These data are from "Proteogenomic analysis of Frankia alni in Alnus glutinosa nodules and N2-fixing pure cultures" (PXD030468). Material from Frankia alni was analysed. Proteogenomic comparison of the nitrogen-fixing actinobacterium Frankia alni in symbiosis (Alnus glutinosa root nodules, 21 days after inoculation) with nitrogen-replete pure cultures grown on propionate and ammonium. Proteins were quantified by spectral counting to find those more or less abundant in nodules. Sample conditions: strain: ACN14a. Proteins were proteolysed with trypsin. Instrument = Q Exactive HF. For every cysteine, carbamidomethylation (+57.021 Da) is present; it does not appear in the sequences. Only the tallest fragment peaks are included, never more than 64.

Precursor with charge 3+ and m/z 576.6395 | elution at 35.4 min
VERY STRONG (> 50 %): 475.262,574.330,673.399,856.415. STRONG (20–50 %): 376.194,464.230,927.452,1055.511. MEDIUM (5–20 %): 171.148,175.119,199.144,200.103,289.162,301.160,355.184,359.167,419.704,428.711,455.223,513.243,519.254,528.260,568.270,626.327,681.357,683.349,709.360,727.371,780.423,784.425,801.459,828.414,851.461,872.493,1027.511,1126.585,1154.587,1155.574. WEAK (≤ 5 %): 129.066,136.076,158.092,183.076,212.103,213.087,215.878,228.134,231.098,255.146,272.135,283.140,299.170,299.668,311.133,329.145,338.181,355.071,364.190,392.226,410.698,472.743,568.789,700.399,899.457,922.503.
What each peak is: y1 +R = 175.119, y3 +GG = 289.162, y4 +S = 376.194, y5 +V = 475.262, y6 +V = 574.330, y7 +V = 673.399, y8 +Q = 801.459, y9 +A = 872.493, b3 +SGR = 301.160, b5 +PD = 513.243, b6 +L = 626.327, b7 +T = 727.371, b7++ = 364.190, b8 +E = 856.415, b8++ = 428.711, b9 +A = 927.452, b9++ = 464.230, b10 +Q = 1055.511, b10++ = 528.260, b11 +V = 1154.587, y1-NH3 = 158.092, y3-NH3 = 272.135, y4-NH3 = 359.167, y8-NH3 = 784.425, y8-H2O++ = 392.226, b7-H2O = 709.360, b7-H2O++ = 355.184, b8-H2O++ = 419.704, b9-H2O++ = 455.223, b10-H2O++ = 519.254, b11-H2O++ = 568.789, a9 = 899.457, a10 = 1027.511, a11 = 1126.585, internal VV-CO = 171.148, internal VV = 199.144, internal AQ = 200.103, internal PD = 213.087, internal QV = 228.134, internal TE = 231.098, internal AQV = 299.170, internal EAQ-H2O = 311.133, internal EAQ = 329.145
Top hit: SGRPDLTEAQVVVSGGR (confidence 0.99)
Molecular formula: C71H122N24O26; Monoisotopic mass: 1726.8962 Da; Precursor mass error: +0.3 ppm; Matched intensity: 89%; Cleavages seen: 12 of 16; Organism: Frankia alni; Order taken from the database: S1-R3, P4-D5